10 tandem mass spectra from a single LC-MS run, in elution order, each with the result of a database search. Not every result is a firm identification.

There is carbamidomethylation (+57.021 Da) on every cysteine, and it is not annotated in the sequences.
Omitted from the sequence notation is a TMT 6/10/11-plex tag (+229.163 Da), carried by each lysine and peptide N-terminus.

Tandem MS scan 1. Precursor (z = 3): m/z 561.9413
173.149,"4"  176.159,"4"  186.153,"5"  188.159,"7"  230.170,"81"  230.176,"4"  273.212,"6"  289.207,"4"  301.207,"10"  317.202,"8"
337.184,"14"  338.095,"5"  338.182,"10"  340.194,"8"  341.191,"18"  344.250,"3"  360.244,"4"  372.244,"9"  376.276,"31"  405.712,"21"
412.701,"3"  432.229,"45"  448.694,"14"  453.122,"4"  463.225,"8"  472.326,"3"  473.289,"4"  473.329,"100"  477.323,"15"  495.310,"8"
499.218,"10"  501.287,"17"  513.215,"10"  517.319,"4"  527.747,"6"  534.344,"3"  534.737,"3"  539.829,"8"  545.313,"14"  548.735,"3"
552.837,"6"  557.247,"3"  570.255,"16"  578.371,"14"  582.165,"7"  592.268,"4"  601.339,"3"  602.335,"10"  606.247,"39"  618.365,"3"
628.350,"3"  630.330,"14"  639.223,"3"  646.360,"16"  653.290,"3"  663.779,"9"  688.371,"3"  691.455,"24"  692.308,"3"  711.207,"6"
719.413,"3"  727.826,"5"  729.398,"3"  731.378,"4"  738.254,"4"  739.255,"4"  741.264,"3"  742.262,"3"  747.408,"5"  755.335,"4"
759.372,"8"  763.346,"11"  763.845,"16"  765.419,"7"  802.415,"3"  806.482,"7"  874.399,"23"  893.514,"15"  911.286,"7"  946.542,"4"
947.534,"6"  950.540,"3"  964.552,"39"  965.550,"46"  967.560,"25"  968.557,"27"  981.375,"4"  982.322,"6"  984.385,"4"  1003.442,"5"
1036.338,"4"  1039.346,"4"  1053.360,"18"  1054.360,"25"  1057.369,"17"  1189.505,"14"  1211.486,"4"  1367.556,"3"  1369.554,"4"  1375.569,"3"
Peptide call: not identified

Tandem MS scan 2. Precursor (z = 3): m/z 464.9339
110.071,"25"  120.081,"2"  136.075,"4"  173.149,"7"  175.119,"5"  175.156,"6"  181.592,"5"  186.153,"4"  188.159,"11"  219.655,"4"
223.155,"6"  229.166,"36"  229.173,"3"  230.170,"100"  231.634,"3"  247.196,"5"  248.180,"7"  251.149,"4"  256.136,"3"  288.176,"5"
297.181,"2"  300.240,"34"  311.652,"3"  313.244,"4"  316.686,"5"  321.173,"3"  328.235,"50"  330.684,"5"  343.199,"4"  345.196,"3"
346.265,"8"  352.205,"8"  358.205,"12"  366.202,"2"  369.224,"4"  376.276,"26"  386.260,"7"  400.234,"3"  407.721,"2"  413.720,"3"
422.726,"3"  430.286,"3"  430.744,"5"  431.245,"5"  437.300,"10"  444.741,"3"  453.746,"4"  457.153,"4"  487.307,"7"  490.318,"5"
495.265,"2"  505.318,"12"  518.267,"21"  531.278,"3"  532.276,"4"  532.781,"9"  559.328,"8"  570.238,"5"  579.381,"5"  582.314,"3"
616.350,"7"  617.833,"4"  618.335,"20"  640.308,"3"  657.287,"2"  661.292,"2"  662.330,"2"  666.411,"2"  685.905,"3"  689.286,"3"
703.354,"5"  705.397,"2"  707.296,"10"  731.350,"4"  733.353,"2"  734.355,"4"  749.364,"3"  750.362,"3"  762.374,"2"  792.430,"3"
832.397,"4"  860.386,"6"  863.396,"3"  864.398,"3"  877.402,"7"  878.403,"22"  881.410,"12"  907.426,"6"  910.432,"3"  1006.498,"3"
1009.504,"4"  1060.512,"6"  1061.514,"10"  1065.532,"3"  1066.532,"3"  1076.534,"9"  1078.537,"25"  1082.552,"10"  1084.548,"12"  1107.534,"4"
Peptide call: VHLSAEEK and a sodium ion in place of a proton (+21.982 Da), position not fixed by the fragments - 0.40
Assigned peaks:
y1: 376.28
y2: 505.32
y7++: 532.78
b3: 579.38
b4: 666.41
b5++: 369.22
b6++: 444.74
y2-H2O: 487.31
imm(H): 110.07
intact tag: 230.17

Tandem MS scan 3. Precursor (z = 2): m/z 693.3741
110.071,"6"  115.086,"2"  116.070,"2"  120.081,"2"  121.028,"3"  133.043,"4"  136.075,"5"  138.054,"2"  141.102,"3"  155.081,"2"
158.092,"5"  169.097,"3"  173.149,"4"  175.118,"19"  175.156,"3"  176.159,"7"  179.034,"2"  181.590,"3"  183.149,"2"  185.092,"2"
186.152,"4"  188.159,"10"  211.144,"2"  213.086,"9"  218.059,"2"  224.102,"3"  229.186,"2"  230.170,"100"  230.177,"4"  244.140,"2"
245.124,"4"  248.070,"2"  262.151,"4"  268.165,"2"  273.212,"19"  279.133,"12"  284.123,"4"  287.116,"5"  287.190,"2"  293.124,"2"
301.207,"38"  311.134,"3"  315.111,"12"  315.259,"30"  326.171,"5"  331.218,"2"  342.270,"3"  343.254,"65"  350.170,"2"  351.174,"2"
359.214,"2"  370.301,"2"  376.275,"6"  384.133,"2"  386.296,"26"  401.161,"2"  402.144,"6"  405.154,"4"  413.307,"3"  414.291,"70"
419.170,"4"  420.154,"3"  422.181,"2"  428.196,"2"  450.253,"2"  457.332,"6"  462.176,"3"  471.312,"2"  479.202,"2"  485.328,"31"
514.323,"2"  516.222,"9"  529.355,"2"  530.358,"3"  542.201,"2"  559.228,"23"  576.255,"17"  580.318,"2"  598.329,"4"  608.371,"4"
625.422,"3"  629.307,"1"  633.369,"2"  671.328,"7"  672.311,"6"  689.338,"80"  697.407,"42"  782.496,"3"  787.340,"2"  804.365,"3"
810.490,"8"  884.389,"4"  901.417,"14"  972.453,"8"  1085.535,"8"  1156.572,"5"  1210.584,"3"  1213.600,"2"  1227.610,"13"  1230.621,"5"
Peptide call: ALAPDLPGCSR - 0.99
Assigned peaks:
y1: 175.12
y2: 262.15
y3: 422.18
y4: 479.20
y5: 576.26
y6: 689.34
y7: 804.37
y8: 901.42
y9: 972.45
y10: 1085.54
b1: 301.21
b2: 414.29
b3: 485.33
b5: 697.41
b6: 810.49
y1-NH3: 158.09
y2-H2O: 244.14
y2-NH3: 245.12
y3-NH3: 405.15
y4-NH3: 462.18
y5-NH3: 559.23
y6-H2O: 671.33
y6-NH3: 672.31
y7-NH3: 787.34
y8-NH3: 884.39
a1: 273.21
a2: 386.30
a3: 457.33
a6: 782.50
int. AP-CO: 141.10
int. PG: 155.08
int. AP: 169.10
int. LP-CO: 183.15
int. PD-CO: 185.09
int. LP: 211.14
int. PD: 213.09
int. GC: 218.06
int. CS: 248.07
int. LPG: 268.17
int. APD: 284.12
int. PGC: 315.11
int. PDL: 326.17
int. PGCS: 402.14
int. LPGC: 428.20
imm(C(cam)): 133.04
intact tag: 230.17

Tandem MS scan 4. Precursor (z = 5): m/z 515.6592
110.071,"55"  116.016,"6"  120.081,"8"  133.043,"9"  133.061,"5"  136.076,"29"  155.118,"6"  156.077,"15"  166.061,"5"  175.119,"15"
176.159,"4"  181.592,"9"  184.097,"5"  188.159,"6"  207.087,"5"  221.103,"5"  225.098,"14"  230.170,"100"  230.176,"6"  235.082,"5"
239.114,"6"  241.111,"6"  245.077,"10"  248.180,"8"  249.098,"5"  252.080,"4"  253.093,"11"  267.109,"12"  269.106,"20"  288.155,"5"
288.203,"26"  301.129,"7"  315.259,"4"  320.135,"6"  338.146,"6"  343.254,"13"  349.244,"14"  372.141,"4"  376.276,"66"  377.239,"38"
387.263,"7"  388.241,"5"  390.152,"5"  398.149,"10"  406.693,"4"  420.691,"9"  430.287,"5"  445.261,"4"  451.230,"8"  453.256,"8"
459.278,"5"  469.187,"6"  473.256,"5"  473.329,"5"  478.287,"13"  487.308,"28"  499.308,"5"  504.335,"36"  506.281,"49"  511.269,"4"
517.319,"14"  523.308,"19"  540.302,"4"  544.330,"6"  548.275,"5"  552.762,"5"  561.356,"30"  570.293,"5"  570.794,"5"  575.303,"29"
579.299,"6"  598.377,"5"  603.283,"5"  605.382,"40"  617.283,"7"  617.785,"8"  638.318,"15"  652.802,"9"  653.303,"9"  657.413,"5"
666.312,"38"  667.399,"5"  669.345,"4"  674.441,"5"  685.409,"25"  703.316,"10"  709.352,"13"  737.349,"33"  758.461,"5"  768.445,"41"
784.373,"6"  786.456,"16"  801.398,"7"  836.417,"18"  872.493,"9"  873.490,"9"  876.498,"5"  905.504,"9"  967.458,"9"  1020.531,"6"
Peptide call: FECAVMHEALHN[Deamidated]HYTQK - 0.90
Assigned peaks:
y1: 376.28
y2: 504.34
y3: 605.38
y4: 768.45
y5: 905.50
y5++: 453.26
y6: 1020.53
y7++: 579.30
b1: 377.24
b2: 506.28
b3: 666.31
b4: 737.35
b5: 836.42
b6: 967.46
b7++: 552.76
b8++: 617.28
b9++: 652.80
y2-NH3: 487.31
y7-H2O++: 570.29
a1: 349.24
a2: 478.29
a3: 638.32
a4: 709.35
int. HN[Deamidated]-CO: 225.10
int. HE-CO: 239.11
int. MH-CO: 241.11
int. HE-H2O: 249.10
int. HN[Deamidated]: 253.09
int. HE: 267.11
int. MH: 269.11
int. HY: 301.13
int. HEA-H2O: 320.14
int. HEA: 338.15
int. HN[Deamidated]H: 390.15
int. MHE: 398.15
int. HEAL: 451.23
int. MHEA: 469.19
imm(H): 110.07
imm(F): 120.08
imm(C(cam)): 133.04
imm(Y): 136.08
intact tag: 230.17
y7-H2O++ isotope: 570.79
b8++ isotope: 617.79
b9++ isotope: 653.30

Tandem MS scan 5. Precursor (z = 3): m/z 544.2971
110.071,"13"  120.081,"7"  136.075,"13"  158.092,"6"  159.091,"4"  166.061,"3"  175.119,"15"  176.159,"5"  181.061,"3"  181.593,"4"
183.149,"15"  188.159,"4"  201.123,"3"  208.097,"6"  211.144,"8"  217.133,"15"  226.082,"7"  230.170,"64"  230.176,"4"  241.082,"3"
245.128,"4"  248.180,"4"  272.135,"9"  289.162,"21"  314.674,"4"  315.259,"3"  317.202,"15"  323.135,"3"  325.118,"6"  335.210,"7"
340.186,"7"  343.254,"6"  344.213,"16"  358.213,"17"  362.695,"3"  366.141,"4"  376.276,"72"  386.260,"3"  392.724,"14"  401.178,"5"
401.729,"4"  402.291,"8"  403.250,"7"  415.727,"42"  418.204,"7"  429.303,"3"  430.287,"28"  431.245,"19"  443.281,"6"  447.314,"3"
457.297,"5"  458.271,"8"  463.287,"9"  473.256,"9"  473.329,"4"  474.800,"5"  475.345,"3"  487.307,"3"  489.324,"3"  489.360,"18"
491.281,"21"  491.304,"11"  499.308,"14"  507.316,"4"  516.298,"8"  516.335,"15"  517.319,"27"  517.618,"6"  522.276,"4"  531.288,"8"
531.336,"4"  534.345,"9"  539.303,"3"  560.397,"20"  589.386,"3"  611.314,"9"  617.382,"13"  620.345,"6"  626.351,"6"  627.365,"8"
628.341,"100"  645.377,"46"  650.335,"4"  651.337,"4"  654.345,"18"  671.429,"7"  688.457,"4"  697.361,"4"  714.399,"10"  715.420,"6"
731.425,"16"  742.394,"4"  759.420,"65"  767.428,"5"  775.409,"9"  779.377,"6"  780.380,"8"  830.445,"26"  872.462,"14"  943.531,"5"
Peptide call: SISQNPFPIENR - 0.99
Assigned peaks:
y1: 175.12
y2: 289.16
y3: 418.20
y4: 531.29
y5: 628.34
y5++: 314.67
y6: 775.41
y7: 872.46
b1: 317.20
b2: 430.29
b3: 517.32
b4: 645.38
b5: 759.42
y1-NH3: 158.09
y2-NH3: 272.14
y3-NH3: 401.18
y5-NH3: 611.31
b3-H2O: 499.31
b4-H2O: 627.37
b5-NH3: 742.39
a2: 402.29
a3: 489.32
a4: 617.38
a5: 731.43
int. PIE: 340.19
int. FPI: 358.21
imm(F): 120.08
intact tag: 230.17

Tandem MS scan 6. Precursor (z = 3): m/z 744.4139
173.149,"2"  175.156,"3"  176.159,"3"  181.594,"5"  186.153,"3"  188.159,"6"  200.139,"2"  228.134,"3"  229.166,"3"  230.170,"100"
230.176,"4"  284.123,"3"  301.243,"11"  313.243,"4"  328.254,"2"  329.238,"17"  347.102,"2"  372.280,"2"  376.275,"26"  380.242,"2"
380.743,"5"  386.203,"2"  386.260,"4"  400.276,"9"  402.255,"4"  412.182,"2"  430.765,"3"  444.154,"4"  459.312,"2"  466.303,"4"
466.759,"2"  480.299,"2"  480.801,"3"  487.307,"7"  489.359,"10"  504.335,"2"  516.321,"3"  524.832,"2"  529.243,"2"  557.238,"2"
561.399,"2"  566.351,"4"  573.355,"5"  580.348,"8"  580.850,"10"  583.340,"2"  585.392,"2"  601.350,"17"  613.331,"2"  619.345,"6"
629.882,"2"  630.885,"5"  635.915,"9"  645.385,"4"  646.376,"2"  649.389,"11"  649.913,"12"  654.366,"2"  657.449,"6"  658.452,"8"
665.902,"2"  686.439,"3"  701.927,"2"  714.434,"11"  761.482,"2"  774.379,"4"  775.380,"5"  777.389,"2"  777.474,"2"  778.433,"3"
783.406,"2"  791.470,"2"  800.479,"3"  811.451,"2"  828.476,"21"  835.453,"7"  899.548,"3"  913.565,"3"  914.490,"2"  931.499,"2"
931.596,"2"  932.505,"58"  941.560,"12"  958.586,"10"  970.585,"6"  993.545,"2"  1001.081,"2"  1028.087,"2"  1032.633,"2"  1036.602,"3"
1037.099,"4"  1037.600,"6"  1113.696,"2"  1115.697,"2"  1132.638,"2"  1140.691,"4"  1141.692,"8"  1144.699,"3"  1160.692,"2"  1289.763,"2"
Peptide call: KTDGVYDPIEYDK picked at isotope +1 - 0.70
Assigned peaks:
y1: 376.28
y3: 654.37
y4: 783.41
y6: 993.55
b3++: 402.26
b4++: 430.77
b5++: 480.30
b7++: 619.35
intact tag: 230.17
b5++ isotope: 480.80

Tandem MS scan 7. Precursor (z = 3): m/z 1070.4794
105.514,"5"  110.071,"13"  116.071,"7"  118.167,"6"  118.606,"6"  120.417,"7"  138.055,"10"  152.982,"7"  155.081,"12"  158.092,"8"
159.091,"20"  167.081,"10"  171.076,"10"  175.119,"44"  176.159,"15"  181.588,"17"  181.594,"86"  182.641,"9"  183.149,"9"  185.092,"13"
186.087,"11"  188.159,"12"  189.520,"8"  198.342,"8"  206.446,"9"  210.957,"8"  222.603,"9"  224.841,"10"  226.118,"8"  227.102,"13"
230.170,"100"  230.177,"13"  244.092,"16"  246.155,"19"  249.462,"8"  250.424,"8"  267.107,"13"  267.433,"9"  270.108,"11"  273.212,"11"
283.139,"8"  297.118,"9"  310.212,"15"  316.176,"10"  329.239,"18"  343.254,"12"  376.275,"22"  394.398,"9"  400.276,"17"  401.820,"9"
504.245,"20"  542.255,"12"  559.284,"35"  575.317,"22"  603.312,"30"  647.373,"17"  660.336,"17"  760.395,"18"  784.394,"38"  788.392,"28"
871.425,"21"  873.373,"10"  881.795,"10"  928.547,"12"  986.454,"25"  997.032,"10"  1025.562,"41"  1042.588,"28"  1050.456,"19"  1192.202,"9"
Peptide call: GCGVGQM[Oxidation]DWTQDAELQDAESPGAPSEAR picked at isotope +2 - 0.90
Assigned peaks:
y1: 175.12
y2: 246.16
y5: 559.28
y8: 784.39
y9: 871.43
y19++: 986.45
b3: 504.25
b4: 603.31
b5: 660.34
b6: 788.39
b8: 1050.46
y1-NH3: 158.09
y5-NH3: 542.26
a4: 575.32
a6: 760.40
int. PGA: 226.12
imm(W): 159.09
intact tag: 230.17

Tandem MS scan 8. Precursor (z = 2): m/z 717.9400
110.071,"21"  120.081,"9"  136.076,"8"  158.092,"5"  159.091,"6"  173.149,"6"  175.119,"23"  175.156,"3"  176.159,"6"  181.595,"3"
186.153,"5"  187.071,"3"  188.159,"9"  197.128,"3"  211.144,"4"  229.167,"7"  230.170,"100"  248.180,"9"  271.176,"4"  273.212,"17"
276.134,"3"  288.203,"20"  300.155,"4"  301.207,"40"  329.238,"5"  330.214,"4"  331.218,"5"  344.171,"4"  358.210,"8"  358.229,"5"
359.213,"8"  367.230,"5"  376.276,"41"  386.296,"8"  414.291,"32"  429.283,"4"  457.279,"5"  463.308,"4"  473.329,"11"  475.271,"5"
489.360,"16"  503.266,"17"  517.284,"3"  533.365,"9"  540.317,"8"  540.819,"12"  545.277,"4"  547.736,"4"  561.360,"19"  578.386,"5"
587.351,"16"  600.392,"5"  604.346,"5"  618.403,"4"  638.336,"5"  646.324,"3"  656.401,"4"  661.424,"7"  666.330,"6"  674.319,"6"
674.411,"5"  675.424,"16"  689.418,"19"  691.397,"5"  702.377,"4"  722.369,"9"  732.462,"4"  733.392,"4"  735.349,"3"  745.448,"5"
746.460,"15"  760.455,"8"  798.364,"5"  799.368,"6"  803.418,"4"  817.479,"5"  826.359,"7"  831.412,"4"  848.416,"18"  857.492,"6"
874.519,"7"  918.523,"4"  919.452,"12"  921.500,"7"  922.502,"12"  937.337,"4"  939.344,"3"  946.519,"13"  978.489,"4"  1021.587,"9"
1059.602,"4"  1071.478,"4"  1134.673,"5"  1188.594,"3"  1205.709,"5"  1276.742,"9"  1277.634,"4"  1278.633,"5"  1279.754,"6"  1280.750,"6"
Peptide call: ALFQAGELK - 0.99
Assigned peaks:
y1: 376.28
y2: 489.36
y3: 618.40
y4: 675.42
y5: 746.46
y6: 874.52
y7: 1021.59
y8: 1134.67
b1: 301.21
b2: 414.29
b3: 561.36
b4: 689.42
b5: 760.46
b6: 817.48
b7: 946.52
b8: 1059.60
y3-H2O: 600.39
y6-NH3: 857.49
a1: 273.21
a2: 386.30
a3: 533.37
a4: 661.42
a5: 732.46
a7: 918.52
int. GEL: 300.16
imm(F): 120.08
intact tag: 230.17

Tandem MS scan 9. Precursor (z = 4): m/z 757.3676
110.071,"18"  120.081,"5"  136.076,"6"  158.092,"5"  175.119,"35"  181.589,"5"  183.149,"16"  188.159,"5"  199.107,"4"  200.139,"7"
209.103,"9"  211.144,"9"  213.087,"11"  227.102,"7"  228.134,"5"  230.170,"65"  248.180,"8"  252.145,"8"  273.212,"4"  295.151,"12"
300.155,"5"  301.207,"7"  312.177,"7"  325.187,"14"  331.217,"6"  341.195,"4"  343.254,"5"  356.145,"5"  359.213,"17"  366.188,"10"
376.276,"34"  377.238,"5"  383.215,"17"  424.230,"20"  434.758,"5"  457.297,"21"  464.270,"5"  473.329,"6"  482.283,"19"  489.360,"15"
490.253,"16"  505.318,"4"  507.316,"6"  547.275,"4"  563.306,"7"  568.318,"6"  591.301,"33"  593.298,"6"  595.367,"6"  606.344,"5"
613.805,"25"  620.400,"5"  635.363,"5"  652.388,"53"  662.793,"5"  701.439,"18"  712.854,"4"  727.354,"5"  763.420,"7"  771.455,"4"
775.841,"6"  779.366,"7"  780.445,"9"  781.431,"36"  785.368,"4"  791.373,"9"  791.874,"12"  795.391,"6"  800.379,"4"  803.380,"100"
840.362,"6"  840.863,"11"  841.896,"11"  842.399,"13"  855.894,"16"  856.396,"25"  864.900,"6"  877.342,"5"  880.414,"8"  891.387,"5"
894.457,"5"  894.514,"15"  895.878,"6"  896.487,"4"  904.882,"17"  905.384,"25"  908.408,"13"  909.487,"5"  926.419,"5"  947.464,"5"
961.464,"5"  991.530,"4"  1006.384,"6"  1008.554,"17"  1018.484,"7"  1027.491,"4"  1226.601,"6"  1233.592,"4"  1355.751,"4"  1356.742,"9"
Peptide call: EMTPDPSRT[Phospho]PEEEPLNLEGLVAHR - 0.55 / EMTPDPS[Phospho]RTPEEEPLNLEGLVAHR - 0.40
The peaks do not settle the modification site.
Assigned peaks, assuming the first:
y1: 175.12
y2: 312.18
y3: 383.22
y4: 482.28
y5: 595.37
y6: 652.39
y7: 781.43
y8: 894.51
y9: 1008.55
b1: 359.21
b2: 490.25
b3: 591.30
b5: 803.38
b9++: 662.79
b11++: 775.84
b12++: 840.36
b13++: 904.88
y1-NH3: 158.09
y2-NH3: 295.15
y3-NH3: 366.19
y4-H2O: 464.27
y6-NH3: 635.36
y7-H2O: 763.42
y9-NH3: 991.53
b5-H2O: 785.37
b9-H3PO4: 1226.60
b9-H3PO4++: 613.81
b12-H3PO4++: 791.37
b13-H3PO4++: 855.89
b13-H2O++: 895.88
a1: 331.22
a3: 563.31
int. PL-CO: 183.15
int. TP: 199.11
int. LN-CO: 200.14
int. AH: 209.10
int. PL: 211.14
int. PD: 213.09
int. PE: 227.10
int. LN: 228.13
int. LEG: 300.16
int. PLN: 325.19
int. PSR: 341.20
int. PEE: 356.15
imm(H): 110.07
intact tag: 230.17
b12-H3PO4++ isotope: 791.87
b12++ isotope: 840.86
b13-H3PO4++ isotope: 856.40
b13++ isotope: 905.38

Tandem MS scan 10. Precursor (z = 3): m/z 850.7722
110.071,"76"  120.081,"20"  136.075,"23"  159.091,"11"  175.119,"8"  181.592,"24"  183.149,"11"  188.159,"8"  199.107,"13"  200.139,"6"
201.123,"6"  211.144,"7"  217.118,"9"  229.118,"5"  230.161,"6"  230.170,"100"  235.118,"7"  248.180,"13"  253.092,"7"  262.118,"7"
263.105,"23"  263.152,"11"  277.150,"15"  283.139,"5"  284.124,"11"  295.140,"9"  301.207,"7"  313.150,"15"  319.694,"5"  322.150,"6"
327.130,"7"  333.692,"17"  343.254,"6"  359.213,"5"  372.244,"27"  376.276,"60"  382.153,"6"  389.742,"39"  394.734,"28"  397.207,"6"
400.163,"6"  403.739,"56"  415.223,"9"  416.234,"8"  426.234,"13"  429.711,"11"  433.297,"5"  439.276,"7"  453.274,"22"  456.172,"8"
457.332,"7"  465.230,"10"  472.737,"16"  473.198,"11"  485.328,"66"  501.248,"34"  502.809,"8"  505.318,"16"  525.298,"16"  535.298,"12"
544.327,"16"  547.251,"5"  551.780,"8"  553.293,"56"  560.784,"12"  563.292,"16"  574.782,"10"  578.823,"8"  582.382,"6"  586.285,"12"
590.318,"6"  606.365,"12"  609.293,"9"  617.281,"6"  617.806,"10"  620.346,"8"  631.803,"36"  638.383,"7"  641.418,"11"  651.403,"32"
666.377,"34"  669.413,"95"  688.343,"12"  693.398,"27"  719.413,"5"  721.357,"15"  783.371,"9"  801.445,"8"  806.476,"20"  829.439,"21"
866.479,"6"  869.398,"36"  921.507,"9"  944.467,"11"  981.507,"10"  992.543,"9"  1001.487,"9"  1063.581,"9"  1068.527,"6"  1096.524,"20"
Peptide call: AALPSHVVTMLDNFPTNLHP[Oxidation]M - 0.90 / AALPSHVVTMLDNFPTNLHPM[Oxidation] - 0.10
The peaks do not settle the modification site.
Assigned peaks, assuming the first:
y2: 263.11
y3: 400.16
b1: 301.21
b2: 372.24
b3: 485.33
b4: 582.38
b5: 669.41
b6: 806.48
b6++: 403.74
b7++: 453.27
b8++: 502.81
y3-H2O: 382.15
b5-H2O: 651.40
b6-H2O++: 394.73
b9-H2O++: 544.33
a3: 457.33
a5: 641.42
int. PTN-H2O: 295.14
int. PTN: 313.15
int. PSH: 322.15
int. PTNL: 426.23
int. PTNLH: 563.29
imm(H): 110.07
imm(F): 120.08
intact tag: 230.17

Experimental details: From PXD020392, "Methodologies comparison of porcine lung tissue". The sample derives from Sus scrofa domesticus. Recorded for this sample: material: lung tissue; tmt mix: control and hydrogen sulfide inhalation lung samples; fraction: fraction 4. The protease used was trypsin. Which instrument and fragmentation? Orbitrap Fusion Lumos and HCD.